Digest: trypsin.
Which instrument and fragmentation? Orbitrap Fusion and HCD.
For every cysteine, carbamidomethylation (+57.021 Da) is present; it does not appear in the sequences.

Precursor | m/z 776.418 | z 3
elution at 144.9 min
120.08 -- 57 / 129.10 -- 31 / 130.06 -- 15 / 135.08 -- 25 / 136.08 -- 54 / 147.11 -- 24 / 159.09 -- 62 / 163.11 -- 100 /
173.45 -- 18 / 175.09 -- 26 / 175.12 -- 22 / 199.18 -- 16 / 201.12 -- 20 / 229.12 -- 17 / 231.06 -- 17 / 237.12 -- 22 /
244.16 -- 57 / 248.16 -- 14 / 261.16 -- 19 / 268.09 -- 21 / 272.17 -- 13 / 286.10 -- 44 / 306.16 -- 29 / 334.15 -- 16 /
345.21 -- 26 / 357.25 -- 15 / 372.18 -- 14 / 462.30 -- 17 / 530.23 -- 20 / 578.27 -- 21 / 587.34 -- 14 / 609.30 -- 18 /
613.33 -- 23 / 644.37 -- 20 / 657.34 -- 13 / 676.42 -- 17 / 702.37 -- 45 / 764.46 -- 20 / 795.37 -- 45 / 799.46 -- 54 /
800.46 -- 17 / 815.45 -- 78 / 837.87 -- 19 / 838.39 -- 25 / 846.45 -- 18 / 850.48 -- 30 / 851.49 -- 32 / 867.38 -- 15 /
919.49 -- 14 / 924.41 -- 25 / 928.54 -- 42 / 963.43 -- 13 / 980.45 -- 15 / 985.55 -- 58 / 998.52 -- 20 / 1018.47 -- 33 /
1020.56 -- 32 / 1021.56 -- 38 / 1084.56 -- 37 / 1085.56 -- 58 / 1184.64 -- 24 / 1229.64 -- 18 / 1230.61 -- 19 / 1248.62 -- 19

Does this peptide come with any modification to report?
No reportable modification.

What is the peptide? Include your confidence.
KIIDSLEWLDDAIIDEITPK
Probability correct: 0.99
Also possible: none

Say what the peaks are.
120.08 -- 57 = ? / 129.10 -- 31 = y1-H2O / 130.06 -- 15 = ? / 135.08 -- 25 = ? / 136.08 -- 54 = ? / 147.11 -- 24 = y1 / 159.09 -- 62 = immonium W / 163.11 -- 100 = ? /
173.45 -- 18 = ? / 175.09 -- 26 = ? / 175.12 -- 22 = ? / 199.18 -- 16 = ? / 201.12 -- 20 = ? / 229.12 -- 17 = ? / 231.06 -- 17 = ? / 237.12 -- 22 = ? /
244.16 -- 57 = y2 / 248.16 -- 14 = ? / 261.16 -- 19 = ? / 268.09 -- 21 = ? / 272.17 -- 13 = ? / 286.10 -- 44 = ? / 306.16 -- 29 = ? / 334.15 -- 16 = ? /
345.21 -- 26 = y3 / 357.25 -- 15 = ? / 372.18 -- 14 = ? / 462.30 -- 17 = ? / 530.23 -- 20 = int(WLDD) / 578.27 -- 21 = ? / 587.34 -- 14 = y5 / 609.30 -- 18 = ? /
613.33 -- 23 = ? / 644.37 -- 20 = ? / 657.34 -- 13 = ? / 676.42 -- 17 = ? / 702.37 -- 45 = y6 / 764.46 -- 20 = ? / 795.37 -- 45 = ? / 799.46 -- 54 = b7 /
800.46 -- 17 = ? / 815.45 -- 78 = y7 / 837.87 -- 19 = ? / 838.39 -- 25 = ? / 846.45 -- 18 = ? / 850.48 -- 30 = ? / 851.49 -- 32 = ? / 867.38 -- 15 = ? /
919.49 -- 14 = ? / 924.41 -- 25 = ? / 928.54 -- 42 = y8 / 963.43 -- 13 = ? / 980.45 -- 15 = ? / 985.55 -- 58 = b8 / 998.52 -- 20 = ? / 1018.47 -- 33 = ? /
1020.56 -- 32 = ? / 1021.56 -- 38 = ? / 1084.56 -- 37 = ? / 1085.56 -- 58 = ? / 1184.64 -- 24 = ? / 1229.64 -- 18 = y11 / 1230.61 -- 19 = ? / 1248.62 -- 19 = ?

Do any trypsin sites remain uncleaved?
1 (after K1).

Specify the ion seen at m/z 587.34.
m/z 587.34: y5, the last 5 residues (EITPK), charge 1+.

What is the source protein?
Fatty acyl-CoA reductase 2 (FAR2, Q96K12), residues 176 to 195.

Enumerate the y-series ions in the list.
y1, y2, y3, y5, y6, y7, y8 and y11.